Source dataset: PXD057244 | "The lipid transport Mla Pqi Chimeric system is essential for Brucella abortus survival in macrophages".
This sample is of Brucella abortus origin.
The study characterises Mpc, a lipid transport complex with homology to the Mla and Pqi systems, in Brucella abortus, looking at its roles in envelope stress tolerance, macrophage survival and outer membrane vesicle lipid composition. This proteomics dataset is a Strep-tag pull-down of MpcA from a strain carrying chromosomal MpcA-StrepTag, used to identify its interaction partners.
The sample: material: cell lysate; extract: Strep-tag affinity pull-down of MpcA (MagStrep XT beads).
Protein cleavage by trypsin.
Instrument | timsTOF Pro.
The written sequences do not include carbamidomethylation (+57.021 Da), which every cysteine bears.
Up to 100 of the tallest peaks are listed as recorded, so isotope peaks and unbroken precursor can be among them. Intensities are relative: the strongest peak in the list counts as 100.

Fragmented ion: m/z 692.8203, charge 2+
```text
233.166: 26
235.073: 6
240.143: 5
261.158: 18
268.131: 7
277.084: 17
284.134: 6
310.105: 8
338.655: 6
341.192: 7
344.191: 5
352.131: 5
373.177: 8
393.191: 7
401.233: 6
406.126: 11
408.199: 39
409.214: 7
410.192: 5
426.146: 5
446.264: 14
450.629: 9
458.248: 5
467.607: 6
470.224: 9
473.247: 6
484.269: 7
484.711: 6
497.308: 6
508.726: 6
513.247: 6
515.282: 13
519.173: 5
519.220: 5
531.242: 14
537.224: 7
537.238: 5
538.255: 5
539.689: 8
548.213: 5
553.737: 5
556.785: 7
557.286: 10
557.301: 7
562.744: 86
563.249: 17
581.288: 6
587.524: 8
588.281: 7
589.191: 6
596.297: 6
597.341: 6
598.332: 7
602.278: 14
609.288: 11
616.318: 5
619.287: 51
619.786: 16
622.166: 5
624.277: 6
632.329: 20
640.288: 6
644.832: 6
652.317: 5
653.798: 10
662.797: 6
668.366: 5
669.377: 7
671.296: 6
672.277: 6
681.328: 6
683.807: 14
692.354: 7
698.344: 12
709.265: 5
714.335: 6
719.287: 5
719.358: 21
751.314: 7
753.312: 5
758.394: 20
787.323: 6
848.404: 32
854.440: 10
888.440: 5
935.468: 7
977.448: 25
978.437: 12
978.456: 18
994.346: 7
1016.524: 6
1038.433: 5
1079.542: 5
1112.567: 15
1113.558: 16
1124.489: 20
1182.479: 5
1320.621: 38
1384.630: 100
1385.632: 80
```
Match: FLM[+15.9949]EESGEVEAK, 99%
Molecular formula: C59H93N13O23S
Precursor mass error: +2.3 ppm
Backbone bonds with an ion: 7 of 11
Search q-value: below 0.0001
Protein: Inositol-1-monophosphatase (BruAb1_1696, Q57BG9)
Protein positions: 66-77
Observed mass: 1383.626 Da
Stretches of unproven order: G7-E8, V9-K12
Fragment ions: 233.166: a2, 261.158: b2, 408.199: b3, 446.264: y4, 537.238: b4, 553.737: y10-H2O²⁺, 557.301: y5-H2O, 562.744: y10²⁺, 563.249: y10²⁺ isotope, 619.287: y11²⁺, 619.786: y11²⁺ isotope, 632.329: y6, 683.807: prec-H2O²⁺, 719.358: y7, 753.312: b6, 848.404: y8, 977.448: y9, 978.456: y9 isotope, 1124.489: y10, 1384.630: prec, 1385.632: prec isotope